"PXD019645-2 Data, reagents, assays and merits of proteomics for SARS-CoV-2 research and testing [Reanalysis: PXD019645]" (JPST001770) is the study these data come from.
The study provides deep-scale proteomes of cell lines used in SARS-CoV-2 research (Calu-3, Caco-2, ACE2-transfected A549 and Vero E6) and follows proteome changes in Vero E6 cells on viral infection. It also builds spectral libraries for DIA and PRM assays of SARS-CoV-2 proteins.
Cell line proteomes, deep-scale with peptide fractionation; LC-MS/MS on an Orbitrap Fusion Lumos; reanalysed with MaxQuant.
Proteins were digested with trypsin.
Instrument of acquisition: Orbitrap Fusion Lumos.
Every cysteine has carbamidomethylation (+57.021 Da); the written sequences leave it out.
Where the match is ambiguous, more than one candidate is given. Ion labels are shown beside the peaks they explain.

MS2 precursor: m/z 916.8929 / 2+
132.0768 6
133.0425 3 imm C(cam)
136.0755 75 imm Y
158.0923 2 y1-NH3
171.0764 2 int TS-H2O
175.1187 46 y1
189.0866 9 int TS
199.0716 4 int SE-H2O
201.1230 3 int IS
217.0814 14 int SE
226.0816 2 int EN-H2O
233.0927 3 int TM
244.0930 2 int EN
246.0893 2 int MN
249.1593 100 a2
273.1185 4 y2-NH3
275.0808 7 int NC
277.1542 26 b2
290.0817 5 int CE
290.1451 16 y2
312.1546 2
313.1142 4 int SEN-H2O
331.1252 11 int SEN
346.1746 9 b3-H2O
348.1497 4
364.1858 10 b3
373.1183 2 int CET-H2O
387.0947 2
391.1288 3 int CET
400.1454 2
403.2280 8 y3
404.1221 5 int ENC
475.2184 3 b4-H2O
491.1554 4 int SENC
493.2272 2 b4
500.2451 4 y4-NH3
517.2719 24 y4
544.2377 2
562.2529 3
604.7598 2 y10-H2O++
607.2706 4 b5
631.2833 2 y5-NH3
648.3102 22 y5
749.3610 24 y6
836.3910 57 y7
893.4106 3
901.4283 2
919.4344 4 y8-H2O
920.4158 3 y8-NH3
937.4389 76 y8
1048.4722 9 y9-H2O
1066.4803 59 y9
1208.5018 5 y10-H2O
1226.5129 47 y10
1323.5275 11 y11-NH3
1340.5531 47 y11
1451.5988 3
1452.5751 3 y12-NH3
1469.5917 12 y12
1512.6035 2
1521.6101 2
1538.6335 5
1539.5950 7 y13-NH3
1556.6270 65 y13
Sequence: YISENCETSTMNIDR (99%)
Share of listed intensity explained: 96% | Cleavages seen: 13 of 14 | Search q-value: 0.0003 | Neutral mass: 1831.771 Da | Residues whose order the peaks leave open: Y1-I2